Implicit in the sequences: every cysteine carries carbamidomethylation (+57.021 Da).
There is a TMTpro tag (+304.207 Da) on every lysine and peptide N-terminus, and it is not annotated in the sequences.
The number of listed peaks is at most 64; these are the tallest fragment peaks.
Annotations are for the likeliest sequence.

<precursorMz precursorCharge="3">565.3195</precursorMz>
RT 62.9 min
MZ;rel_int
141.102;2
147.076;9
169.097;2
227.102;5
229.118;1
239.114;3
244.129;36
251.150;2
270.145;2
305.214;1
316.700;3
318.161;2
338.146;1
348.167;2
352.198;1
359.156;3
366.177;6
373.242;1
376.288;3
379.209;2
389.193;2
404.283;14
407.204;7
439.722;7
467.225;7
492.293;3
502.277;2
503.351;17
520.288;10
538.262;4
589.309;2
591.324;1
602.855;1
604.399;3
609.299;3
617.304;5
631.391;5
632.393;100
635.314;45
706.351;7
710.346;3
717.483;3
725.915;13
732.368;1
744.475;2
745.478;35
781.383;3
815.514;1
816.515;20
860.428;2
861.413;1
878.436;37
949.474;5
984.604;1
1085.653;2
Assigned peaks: 147.076: y1 +Q | 244.129: y2 +P | 359.156: y3 +D | 609.299: y5 +HL | 710.346: y6 +T | 781.383: y7 +A | 878.436: y8 +P | 439.722: y8^2+ | 949.474: y9 +A | 404.283: b1 +V | 503.351: b2 +V | 632.393: b3 +E | 745.478: b4 +I | 816.515: b5 +A | 984.604: b7 +PA | 1085.653: b8 +T | 725.915: b11^2+ +HLD | 227.102: y2-NH3 | 860.428: y8-H2O | 861.413: y8-NH3 | 602.855: b9-H2O^2+ | 376.288: a1 | 604.399: a3 | 717.483: a4 | 141.102: int. AP-CO | 169.097: int. AP | 229.118: int. VE | 239.114: int. TH | 251.150: int. HL | 270.145: int. PAT | 352.198: int. THL | 366.177: int. HLD | 407.204: int. PATH | 467.225: int. THLD | 520.288: int. PATHL | 635.314: int. PATHLD | 305.214: cleaved tag
Rank 1: VVEIAPATHLDPQ
Posterior probability: 99%
Error: -0.3 ppm; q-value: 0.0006; Neutral mass: 1692.937 Da; Peptide ends: one end was not made by the enzyme; Order not shown by the fragments: H9-L10

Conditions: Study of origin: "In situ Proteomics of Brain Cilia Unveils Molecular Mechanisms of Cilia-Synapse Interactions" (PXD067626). Species of origin: Mus musculus. Sample conditions: extract: streptavidin-enriched biotinylated proteins; fraction: fraction 4. The protease here was trypsin. Fragmentation: HCD.